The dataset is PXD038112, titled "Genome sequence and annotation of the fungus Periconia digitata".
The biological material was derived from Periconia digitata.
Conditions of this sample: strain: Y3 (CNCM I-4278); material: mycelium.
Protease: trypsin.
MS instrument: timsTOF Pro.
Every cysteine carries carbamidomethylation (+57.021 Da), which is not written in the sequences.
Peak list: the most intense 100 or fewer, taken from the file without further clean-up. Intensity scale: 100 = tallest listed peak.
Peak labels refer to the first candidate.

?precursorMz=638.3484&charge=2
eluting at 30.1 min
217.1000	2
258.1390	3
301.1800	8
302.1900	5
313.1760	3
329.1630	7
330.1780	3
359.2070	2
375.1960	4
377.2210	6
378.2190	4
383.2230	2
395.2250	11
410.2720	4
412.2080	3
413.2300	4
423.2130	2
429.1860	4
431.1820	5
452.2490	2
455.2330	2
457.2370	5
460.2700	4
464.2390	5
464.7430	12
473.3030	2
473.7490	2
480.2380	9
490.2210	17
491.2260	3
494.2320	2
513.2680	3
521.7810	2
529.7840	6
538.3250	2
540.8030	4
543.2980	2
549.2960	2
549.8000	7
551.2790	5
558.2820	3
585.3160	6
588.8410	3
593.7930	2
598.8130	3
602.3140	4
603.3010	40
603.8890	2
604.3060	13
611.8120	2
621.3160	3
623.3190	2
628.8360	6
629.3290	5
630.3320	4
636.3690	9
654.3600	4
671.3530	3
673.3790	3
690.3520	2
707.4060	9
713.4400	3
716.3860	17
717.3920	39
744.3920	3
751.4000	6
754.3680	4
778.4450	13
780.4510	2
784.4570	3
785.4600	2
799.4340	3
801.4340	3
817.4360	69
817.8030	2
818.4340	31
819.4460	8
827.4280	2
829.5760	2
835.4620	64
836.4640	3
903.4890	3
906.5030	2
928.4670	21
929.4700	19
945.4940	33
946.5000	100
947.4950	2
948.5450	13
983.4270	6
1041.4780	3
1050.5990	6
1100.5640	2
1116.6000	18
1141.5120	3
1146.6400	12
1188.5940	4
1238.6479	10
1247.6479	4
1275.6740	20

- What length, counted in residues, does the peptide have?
  12 amino acid residues.

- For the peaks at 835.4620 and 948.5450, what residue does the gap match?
  Gap of 113.0830 observed, consistent with residue mass 113.0841 for leucine or isoleucine (L/I).

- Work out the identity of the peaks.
  636.3690  y5
707.4060  y6 +A
778.4450  y7 +A
835.4620  y8 +G
948.5450  y9 +I
1146.6400  y11 +PT
480.2380  b5-H2O
551.2790  b6-H2O
836.4640  y8 isotope

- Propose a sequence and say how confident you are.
  EPTIGAAFLTQK
Confidence in the match: 99%